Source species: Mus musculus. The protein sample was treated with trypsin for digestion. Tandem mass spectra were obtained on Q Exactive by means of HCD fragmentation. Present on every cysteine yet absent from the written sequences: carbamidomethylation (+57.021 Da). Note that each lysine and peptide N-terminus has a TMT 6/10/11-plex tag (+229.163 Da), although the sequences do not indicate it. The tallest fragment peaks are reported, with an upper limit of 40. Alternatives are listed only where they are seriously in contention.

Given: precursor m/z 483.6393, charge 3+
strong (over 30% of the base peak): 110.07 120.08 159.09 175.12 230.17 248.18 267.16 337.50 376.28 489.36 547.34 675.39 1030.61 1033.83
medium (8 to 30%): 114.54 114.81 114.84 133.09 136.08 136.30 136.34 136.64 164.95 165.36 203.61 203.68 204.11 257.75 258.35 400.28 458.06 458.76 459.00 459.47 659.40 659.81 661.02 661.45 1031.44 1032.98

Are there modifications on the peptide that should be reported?
No, there is none to report.

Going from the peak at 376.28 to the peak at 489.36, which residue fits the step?
The gap amounts to 113.08; the matching residue is leucine or isoleucine (L/I) at residue mass 113.08.

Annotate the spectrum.
m/z 376.28: y1
m/z 489.36: y2
m/z 400.28: b2
m/z 547.34: b3
m/z 120.08: imm. F
m/z 159.09: imm. W
m/z 230.17: whole tag

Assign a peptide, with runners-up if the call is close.
1) LGFQVWLK (98%)